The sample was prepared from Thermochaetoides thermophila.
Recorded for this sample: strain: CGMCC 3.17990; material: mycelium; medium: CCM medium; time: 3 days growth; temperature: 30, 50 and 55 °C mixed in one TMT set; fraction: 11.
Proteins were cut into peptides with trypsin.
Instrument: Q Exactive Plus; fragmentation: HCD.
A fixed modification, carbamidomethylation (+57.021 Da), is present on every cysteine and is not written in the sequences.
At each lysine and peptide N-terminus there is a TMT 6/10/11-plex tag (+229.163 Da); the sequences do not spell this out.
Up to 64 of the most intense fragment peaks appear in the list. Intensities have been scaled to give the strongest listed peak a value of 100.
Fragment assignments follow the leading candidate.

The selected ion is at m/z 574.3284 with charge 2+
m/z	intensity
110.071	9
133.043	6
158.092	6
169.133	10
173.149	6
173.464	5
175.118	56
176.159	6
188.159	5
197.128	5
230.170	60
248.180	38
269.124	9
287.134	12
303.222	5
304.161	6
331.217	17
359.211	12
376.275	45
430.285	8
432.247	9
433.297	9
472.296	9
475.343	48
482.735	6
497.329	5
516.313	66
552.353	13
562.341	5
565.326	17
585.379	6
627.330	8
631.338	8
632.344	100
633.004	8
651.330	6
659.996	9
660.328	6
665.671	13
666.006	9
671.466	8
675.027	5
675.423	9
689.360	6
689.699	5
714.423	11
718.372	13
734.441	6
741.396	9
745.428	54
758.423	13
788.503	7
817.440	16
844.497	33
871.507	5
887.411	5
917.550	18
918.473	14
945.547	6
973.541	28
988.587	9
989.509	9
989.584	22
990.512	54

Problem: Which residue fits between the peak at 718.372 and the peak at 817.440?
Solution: The separation is 99.068, consistent with valine (V) at residue mass 99.068.

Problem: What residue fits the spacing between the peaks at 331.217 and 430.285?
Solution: The gap is 99.068, which matches valine (V), residue mass 99.068.

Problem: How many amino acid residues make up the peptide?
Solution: 8 residues in total.

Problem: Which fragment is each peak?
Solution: 158.092 -> y1-NH3; 175.118 -> y1; 230.170 -> whole tag; 287.134 -> y2-NH3; 303.222 -> a1; 304.161 -> y2; 331.217 -> b1; 430.285 -> b2; 516.313 -> y4; 565.326 -> p-H2O^2+; 631.338 -> y5; 632.344 -> b4; 718.372 -> y6; 745.428 -> b5; 817.440 -> y7; 844.497 -> b6; 945.547 -> a7; 973.541 -> b7

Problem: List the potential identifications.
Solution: TVSDLVER 0.99

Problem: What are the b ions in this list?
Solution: b1, b2, b4, b5, b6 and b7.

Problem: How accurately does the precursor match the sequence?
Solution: From the calculated m/z, 574.3296, an error of -2.2 ppm follows.